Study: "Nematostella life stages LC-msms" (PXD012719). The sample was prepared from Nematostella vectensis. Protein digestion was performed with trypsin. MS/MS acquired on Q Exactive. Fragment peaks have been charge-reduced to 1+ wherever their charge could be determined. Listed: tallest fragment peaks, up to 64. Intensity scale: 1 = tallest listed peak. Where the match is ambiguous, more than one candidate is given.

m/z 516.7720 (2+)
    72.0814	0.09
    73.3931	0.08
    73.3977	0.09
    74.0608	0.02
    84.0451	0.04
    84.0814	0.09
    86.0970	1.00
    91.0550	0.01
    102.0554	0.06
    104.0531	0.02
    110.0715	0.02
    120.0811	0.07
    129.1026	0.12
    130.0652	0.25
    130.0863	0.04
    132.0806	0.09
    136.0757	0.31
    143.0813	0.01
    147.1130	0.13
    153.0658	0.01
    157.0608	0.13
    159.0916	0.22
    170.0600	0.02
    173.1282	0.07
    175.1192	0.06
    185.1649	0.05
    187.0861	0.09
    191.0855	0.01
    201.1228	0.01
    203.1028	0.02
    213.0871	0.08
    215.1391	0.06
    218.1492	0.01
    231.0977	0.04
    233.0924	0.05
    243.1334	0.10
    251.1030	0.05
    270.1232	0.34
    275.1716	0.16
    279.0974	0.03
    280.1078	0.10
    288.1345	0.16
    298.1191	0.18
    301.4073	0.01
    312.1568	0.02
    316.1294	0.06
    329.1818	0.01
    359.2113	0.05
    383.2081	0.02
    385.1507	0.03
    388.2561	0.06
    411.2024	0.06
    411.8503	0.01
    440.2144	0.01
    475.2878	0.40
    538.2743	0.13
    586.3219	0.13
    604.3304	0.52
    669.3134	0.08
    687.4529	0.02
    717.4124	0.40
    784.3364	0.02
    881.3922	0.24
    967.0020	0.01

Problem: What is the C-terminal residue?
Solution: The residue is lysine (K).

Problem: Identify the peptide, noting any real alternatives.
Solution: EWLESLGAK (confidence 99%)

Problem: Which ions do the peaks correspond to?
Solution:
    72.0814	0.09 ?
    73.3931	0.08 ?
    73.3977	0.09 ?
    74.0608	0.02 ?
    84.0451	0.04 imm. E-H2O
    84.0814	0.09 imm. K-NH3
    86.0970	1.00 imm. L/I
    91.0550	0.01 ?
    102.0554	0.06 a_1
    104.0531	0.02 ?
    110.0715	0.02 ?
    120.0811	0.07 ?
    129.1026	0.12 y_1-H2O
    130.0652	0.25 ?
    130.0863	0.04 y_1-NH3
    132.0806	0.09 ?
    136.0757	0.31 ?
    143.0813	0.01 ?
    147.1130	0.13 y_1
    153.0658	0.01 ?
    157.0608	0.13 ?
    159.0916	0.22 imm. W
    170.0600	0.02 ?
    173.1282	0.07 ?
    175.1192	0.06 ?
    185.1649	0.05 ?
    187.0861	0.09 ?
    191.0855	0.01 ?
    201.1228	0.01 y_2-NH3
    203.1028	0.02 ?
    213.0871	0.08 ?
    215.1391	0.06 internal LE-CO
    218.1492	0.01 y_2
    231.0977	0.04 ?
    233.0924	0.05 ?
    243.1334	0.10 internal LE
    251.1030	0.05 ?
    270.1232	0.34 ?
    275.1716	0.16 y_3
    279.0974	0.03 ?
    280.1078	0.10 ?
    288.1345	0.16 a_2
    298.1191	0.18 b_2-H2O
    301.4073	0.01 ?
    312.1568	0.02 ?
    316.1294	0.06 b_2
    329.1818	0.01 internal SLGA
    359.2113	0.05 y_7 2+
    383.2081	0.02 ?
    385.1507	0.03 ?
    388.2561	0.06 y_4
    411.2024	0.06 b_3-H2O
    411.8503	0.01 ?
    440.2144	0.01 ?
    475.2878	0.40 y_5
    538.2743	0.13 ?
    586.3219	0.13 y_6-H2O
    604.3304	0.52 y_6
    669.3134	0.08 ?
    687.4529	0.02 ?
    717.4124	0.40 y_7
    784.3364	0.02 ?
    881.3922	0.24 ?
    967.0020	0.01 ?

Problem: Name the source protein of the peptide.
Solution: Hsp70-interacting protein N-terminal domain-containing protein (NEMVEDRAFT_v1g79755, A7RFM8), residues 38 to 46.

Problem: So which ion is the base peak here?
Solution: m/z 86.0970 is imm. L/I: the immonium ion of leucine or isoleucine.

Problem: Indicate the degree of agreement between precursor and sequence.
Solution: Compared with the calculated m/z (516.7717), the error amounts to +0.7 ppm.

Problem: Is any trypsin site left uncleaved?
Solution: Zero missed sites.